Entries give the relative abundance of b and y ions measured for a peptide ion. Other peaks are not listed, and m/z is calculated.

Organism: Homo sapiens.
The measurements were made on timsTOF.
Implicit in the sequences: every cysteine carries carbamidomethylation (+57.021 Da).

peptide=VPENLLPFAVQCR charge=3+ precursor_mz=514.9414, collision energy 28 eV
335.150 (51) <y2>
439.221 (79) <y7(2+)>
463.208 (100) <y3>
553.298 (68) <b5>
562.277 (49) <y4>
633.314 (25) <y5>
666.382 (20) <b6>
877.435 (27) <y7>
910.503 (21) <b8>
981.540 (22) <b9>

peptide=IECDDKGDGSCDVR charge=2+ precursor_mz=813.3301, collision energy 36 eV
274.187 (72) <y2>
389.214 (58) <y3>
403.165 (25) <b3>
518.192 (33) <b4>
549.245 (19) <y4>
633.218 (42) <b5>
636.277 (54) <y5>
693.298 (99) <y6>
761.313 (47) <b6>
808.325 (49) <y7>
818.335 (42) <b7>
865.347 (100) <y8>
933.362 (70) <b8>
993.442 (52) <y9>
1108.469 (87) <y10>
1223.496 (28) <y11>
1352.473 (31) <b12>
1383.526 (29) <y12>
1451.541 (27) <b13>

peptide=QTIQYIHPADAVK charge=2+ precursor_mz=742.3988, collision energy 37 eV
230.114 (20) <b2>
246.181 (19) <y2>
317.218 (17) <y3>
343.198 (17) <b3>
432.245 (10) <y4>
471.256 (7) <b4>
503.282 (9) <y5>
600.335 (88) <y6>
634.320 (29) <b5>
737.394 (100) <y7>
747.404 (6) <b6>
850.478 (20) <y8>
884.462 (11) <b7>
981.515 (7) <b8>
1013.541 (16) <y9>
1052.552 (7) <b9>
1141.600 (28) <y10>
1167.579 (12) <b10>
1238.616 (14) <b11>
1254.684 (9) <y11>
1337.685 (12) <b12>
1355.732 (16) <y12>

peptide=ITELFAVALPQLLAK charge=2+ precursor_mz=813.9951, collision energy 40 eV
215.139 (38) <b2>
331.234 (32) <y3>
344.182 (57) <b3>
444.318 (39) <y4>
457.266 (70) <b4>
572.377 (34) <y5>
604.334 (20) <b5>
669.429 (100) <y6>
675.371 (26) <b6>
774.440 (15) <b7>
782.513 (27) <y7>
845.477 (21) <b8>
853.551 (56) <y8>
952.619 (72) <y9>
958.561 (8) <b9>
1023.656 (35) <y10>
1170.724 (15) <y11>
1283.809 (13) <y12>
1409.840 (23) <b13>

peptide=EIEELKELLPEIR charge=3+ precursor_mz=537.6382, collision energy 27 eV
257.653 (12) <y4(2+)>
288.203 (14) <y2>
314.195 (13) <y5(2+)>
372.177 (6) <b3>
417.246 (9) <y3>
492.766 (13) <b8(2+)>
499.306 (15) <y8(2+)>
501.219 (7) <b4>
514.298 (100) <y4>
555.848 (5) <y9(2+)>
614.303 (6) <b5>
620.369 (7) <y10(2+)>
627.382 (15) <y5>
684.890 (17) <y11(2+)>
740.466 (8) <y6>
742.398 (6) <b6>
869.509 (9) <y7>
871.441 (5) <b7>
984.525 (5) <b8>
1097.609 (13) <b9>

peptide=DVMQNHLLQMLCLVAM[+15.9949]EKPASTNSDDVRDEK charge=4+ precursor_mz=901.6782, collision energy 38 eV
276.155 (52) <y2>
346.143 (37) <b3>
474.202 (40) <b4>
476.239 (34) <b8(2+)>
482.223 (68) <y8(2+)>
540.269 (43) <b9(2+)>
605.789 (63) <b10(2+)>
633.284 (53) <y11(2+)>
646.352 (23) <y5>
662.331 (74) <b11(2+)>
717.329 (38) <y13(2+)>
725.304 (79) <b6>
742.346 (54) <b12(2+)>
798.888 (78) <b13(2+)>
838.388 (20) <b7>
848.423 (100) <b14(2+)>
876.406 (43) <y7>
883.941 (52) <b15(2+)>
919.415 (81) <y16(2+)>
951.472 (34) <b8>
954.934 (85) <y17(2+)>
963.438 (33) <y8>
1004.468 (88) <y18(2+)>
1061.010 (38) <y19(2+)>
1079.530 (25) <b9>
1141.025 (45) <y20(2+)>
1197.567 (43) <y21(2+)>
1210.571 (43) <b10>
1213.589 (17) <b21(2+)>
1263.088 (63) <y22(2+)>
1265.560 (20) <y11>
1422.163 (41) <b25(2+)>